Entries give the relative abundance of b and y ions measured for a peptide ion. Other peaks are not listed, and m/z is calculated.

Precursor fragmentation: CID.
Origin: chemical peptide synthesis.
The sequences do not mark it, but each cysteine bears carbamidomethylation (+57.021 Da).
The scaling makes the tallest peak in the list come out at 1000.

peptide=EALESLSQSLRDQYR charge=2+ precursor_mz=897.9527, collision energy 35
[1620.7864,132] b14
[1457.7230,38] b13
[1329.6644,1000] b12
[1214.6376,151] b11
[1152.5756,19] y9
[937.4850,38] y7
[850.4530,19] y6
[833.4314,830] y14^2
[797.9128,57] y13^2
[741.3708,57] y12^2
[730.3618,19] b7
[729.3652,19] b13^2
[676.8495,396] y11^2
[643.3297,19] b6
[633.3335,38] y10^2
[581.2678,208] y4
[576.7914,38] y9^2
[530.2457,38] b5
[466.2408,868] y3
[338.1823,38] y2

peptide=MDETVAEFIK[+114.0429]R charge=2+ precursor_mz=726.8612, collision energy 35
[1278.6035,70] b10
[1206.6477,10] y9
[1077.6051,90] y8
[1036.4656,100] b9
[976.5574,190] y7
[923.3815,80] b8
[877.4890,1000] y6
[806.4519,490] y5
[776.3131,70] b7
[677.4093,520] y4
[661.3409,120] y10^2
[647.2705,70] b6
[639.8054,30] b10^2
[603.8275,330] y9^2
[576.2334,180] b5
[539.3062,30] y8^2
[530.3409,370] y3
[488.7823,10] y7^2
[477.1650,80] b4
[417.2568,380] y2
[376.1173,90] b3
[247.0747,50] b2

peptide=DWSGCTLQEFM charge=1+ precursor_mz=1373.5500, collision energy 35
[1258.5231,30] y10
[1224.4990,1000] b10
[1077.4305,750] b9
[1072.4438,170] y9
[985.4117,90] y8
[948.3880,250] b8
[928.3903,20] y7
[820.3294,220] b7
[768.3597,40] y6
[707.2454,30] b6
[667.3120,40] y5
[606.1977,10] b5
[554.2279,40] y4

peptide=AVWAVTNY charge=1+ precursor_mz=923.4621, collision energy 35
[753.3566,360] y6
[742.3882,480] b7
[628.3453,560] b6
[567.2773,110] y5
[527.2977,1000] b5
[496.2402,90] y4
[428.2292,630] b4
[397.1718,40] y3
[357.1921,170] b3
[296.1241,20] y2

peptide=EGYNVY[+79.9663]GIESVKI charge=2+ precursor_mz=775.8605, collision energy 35
[1291.5242,130] b11
[1201.5864,260] y10
[1192.4558,20] b10
[1105.4238,160] b9
[1087.5435,590] y9
[988.4751,1000] y8
[976.3812,80] b8
[806.2756,100] b6
[745.4454,600] y7
[711.3392,60] y12^2
[710.3132,90] b12^2
[688.4240,120] y6
[682.8285,240] y11^2
[601.2969,120] y10^2
[575.3399,520] y5
[563.2460,140] b5
[544.2754,50] y9^2
[494.7412,90] y8^2
[446.2973,770] y4
[373.2263,20] y7^2
[359.2653,80] y3
[350.1347,30] b3
[344.7156,10] y6^2
[260.1969,350] y2

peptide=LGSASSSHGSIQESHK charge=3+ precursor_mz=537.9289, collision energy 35
[885.4424,39] y8
[749.8477,843] y15^2
[741.3890,392] y6
[733.3369,59] b15^2
[721.3369,1000] y14^2
[677.8209,529] y13^2
[642.3024,921] y12^2
[628.3049,78] y5
[621.2914,20] b13^2
[598.7864,157] y11^2
[590.2780,20] b7
[555.2703,59] y10^2
[511.7543,59] y9^2
[503.2460,20] b6
[500.2463,157] y4
[443.2249,59] y8^2
[371.2037,59] y3
[329.1819,39] b4
[258.1448,39] b3
[171.1128,78] b2

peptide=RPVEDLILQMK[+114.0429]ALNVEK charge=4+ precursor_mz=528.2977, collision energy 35
[936.5513,10] b8
[868.4798,10] b14^2
[823.4672,140] b7
[814.9556,110] y13^2
[811.4584,20] b13^2
[757.4421,70] y12^2
[754.9163,130] b12^2
[719.3978,70] b11^2
[710.3832,420] b6
[700.9001,490] y11^2
[673.3879,170] y6
[655.3593,70] b16^3
[652.0275,50] y16^3
[644.3581,1000] y10^2
[619.6765,260] y15^3
[612.3451,70] b15^3
[602.3508,110] y5
[598.3288,190] b10^2
[597.2991,300] b5
[587.8161,330] y9^2
[586.6537,30] y14^3
[579.3223,150] b14^3
[543.6395,70] y13^3
[541.3080,40] b13^3
[532.8086,30] b9^2
[505.2972,140] y12^3
[503.6133,140] b12^3
[489.2667,200] y4
[482.2722,100] b4
[479.9343,260] b11^3
[468.7793,290] b8^2
[467.6025,300] y11^3
[458.2665,170] y7^2
[429.9078,210] y10^3
[412.2372,450] b7^2
[392.2131,20] y9^3
[375.2238,30] y3
[355.6952,290] b6^2
[353.2296,40] b3
[349.5269,10] y8^3
[337.1976,30] y6^2
[301.6790,30] y5^2
[299.1532,30] b5^2
[276.1554,40] y2
[254.1611,50] b2
[245.1370,20] y4^2
[241.6397,20] b4^2
[177.1184,20] b3^2

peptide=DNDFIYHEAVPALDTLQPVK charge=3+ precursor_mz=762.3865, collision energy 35
[1204.5270,430] b10
[1105.4585,60] b9
[1081.6252,230] y10
[1070.0233,200] b19^2
[984.5724,30] y9
[971.9627,300] b17^2
[913.5353,90] y8
[907.9334,210] b16^2
[851.3914,60] b15^2
[840.9514,10] y15^2
[800.4512,170] y7
[743.3541,240] b13^2
[686.8120,60] b12^2
[685.4243,40] y6
[651.2935,30] b11^2
[605.2566,20] b5
[602.7671,200] b10^2
[590.8505,50] y11^2
[584.3766,40] y5
[553.2329,30] b9^2
[541.3162,1000] y10^2
[471.2926,70] y4
[453.1931,20] b7^2
[343.2340,90] y3

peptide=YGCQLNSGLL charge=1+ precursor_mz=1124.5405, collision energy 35
[993.4459,1000] b9
[961.4772,14] y9
[904.4557,58] y8
[880.3618,101] b8
[823.3403,261] b7
[744.4250,58] y7
[736.3083,232] b6
[622.2654,232] b5
[616.3665,72] y6
[509.1813,101] b4
[503.2824,29] y5
[381.1227,29] b3